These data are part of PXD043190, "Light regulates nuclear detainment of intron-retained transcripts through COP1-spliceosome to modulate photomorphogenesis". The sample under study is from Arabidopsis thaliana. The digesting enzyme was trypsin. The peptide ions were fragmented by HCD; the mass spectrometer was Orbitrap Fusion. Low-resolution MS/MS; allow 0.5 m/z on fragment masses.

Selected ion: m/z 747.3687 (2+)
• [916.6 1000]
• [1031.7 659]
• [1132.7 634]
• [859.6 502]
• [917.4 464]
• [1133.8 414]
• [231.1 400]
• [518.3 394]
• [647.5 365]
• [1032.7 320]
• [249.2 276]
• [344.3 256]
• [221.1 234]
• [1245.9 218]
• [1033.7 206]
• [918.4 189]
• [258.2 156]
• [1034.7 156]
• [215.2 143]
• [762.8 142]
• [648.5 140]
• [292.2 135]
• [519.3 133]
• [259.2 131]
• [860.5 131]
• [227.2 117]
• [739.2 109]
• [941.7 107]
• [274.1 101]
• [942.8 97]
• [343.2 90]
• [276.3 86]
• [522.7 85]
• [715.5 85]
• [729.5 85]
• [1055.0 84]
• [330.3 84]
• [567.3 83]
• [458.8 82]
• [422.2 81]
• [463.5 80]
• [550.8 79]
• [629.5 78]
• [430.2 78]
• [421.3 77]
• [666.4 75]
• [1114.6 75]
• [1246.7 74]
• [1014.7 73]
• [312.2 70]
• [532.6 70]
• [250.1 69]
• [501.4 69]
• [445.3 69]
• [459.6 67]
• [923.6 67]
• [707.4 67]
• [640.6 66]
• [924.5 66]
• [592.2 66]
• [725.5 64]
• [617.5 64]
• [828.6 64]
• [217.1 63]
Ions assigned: y_3 +FVR = 421.3, y_4 +P = 518.3, y_5 +E = 647.5, y_6 +D = 762.8, y_7 +P = 859.6, y_8 +G = 916.6, y_8++ = 458.8, y_9 +D = 1031.7, y_10 +T = 1132.7, y_11 +L = 1245.9, b_2 +FT = 249.2, b_4 +LT = 463.5, y_4-NH3 = 501.4, y_5-H2O = 629.5, y_9-NH3 = 1014.7, y_10-H2O = 1114.6, b_2-H2O = 231.1, b_3-H2O = 344.3, b_4-H2O = 445.3, b_6-H2O = 617.5, a_2 = 221.1, y_4 M+1 = 519.3, y_5 M+1 = 648.5, y_7 M+1 = 860.5, y_8 M+1 = 917.4, y_9 M+1 = 1032.7, y_10 M+1 = 1133.8, y_11 M+1 = 1246.7
Peptide call: FTLTDGPDEPFVR
Probability correct: 99%
Mods: none
Calculated monoisotopic mass: 1492.7198 Da
Mass error: +2.0 ppm
Matched intensity: 68%
Cleavages seen: 9 of 12
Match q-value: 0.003
Precursor neutral mass: 1492.723 Da
Termini: one end was not made by the enzyme
Order not fixed by the main ion series: F1-T2, F11-R13